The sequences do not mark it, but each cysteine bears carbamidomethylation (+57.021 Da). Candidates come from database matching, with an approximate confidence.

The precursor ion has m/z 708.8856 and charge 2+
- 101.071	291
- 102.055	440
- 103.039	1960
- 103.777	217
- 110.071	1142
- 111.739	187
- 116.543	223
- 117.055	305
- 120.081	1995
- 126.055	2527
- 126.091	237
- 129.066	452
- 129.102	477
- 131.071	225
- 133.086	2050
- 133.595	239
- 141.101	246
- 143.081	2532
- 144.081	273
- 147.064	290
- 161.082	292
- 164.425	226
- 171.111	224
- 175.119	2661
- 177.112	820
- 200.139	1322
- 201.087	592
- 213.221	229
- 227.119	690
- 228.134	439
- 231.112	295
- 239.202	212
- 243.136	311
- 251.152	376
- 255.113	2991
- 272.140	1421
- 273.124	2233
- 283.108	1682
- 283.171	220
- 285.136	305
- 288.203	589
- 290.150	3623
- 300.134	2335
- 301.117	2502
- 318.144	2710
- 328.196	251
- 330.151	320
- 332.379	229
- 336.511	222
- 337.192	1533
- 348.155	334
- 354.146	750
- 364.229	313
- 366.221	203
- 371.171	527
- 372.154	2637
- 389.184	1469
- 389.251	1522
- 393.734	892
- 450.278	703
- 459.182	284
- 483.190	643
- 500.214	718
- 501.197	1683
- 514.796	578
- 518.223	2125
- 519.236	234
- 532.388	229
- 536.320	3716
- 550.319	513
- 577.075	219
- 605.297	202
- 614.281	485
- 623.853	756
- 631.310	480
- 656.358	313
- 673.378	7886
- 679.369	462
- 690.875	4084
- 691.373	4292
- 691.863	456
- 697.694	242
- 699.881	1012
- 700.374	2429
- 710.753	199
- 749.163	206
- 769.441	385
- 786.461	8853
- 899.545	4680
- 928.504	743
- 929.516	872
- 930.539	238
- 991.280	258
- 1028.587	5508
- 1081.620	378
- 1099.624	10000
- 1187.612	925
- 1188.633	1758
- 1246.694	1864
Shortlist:
#1 [Acetyl]-QFAEILHFTLR - 99%
Elemental formula: C67H101N17O17; Precursor error: +0.4 ppm; Matched intensity: 67%; Bond coverage: 10 of 10; Protein: CYFIP-related Rac1 interactor B (CYRIB, Q9NUQ9); Taxon: Homo sapiens; Order not shown by the fragments: none
Assigned peaks:
101.071  imm. Q
102.055  imm. E
110.071  imm. H
120.081  imm. F
143.081  a1
175.119  y1
201.087  int. AE
251.152  int. LH
285.136  int. HF
288.203  y2
290.150  a2
300.134  b2-H2O
301.117  b2-NH3
318.144  b2
337.192  y5 2+
348.155  int. FAE
371.171  b3-H2O
372.154  b3-NH3
389.184  b3
389.251  y3
393.734  y6 2+
450.278  y7 2+
500.214  b4-H2O
501.197  b4-NH3
514.796  y8 2+
518.223  b4
536.320  y4
550.319  y9 2+
614.281  b5-NH3
623.853  y10 2+
631.310  b5
656.358  y5-NH3
673.378  y5
699.881  precursor-H2O 2+
700.374  precursor-NH3 2+
769.441  y6-NH3
786.461  y6
899.545  y7
1028.587  y8
1081.620  y9-H2O
1099.624  y9
1246.694  y10

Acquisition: The sample was taken from Homo sapiens. Digestion: trypsin. Ion dissociation was performed by HCD.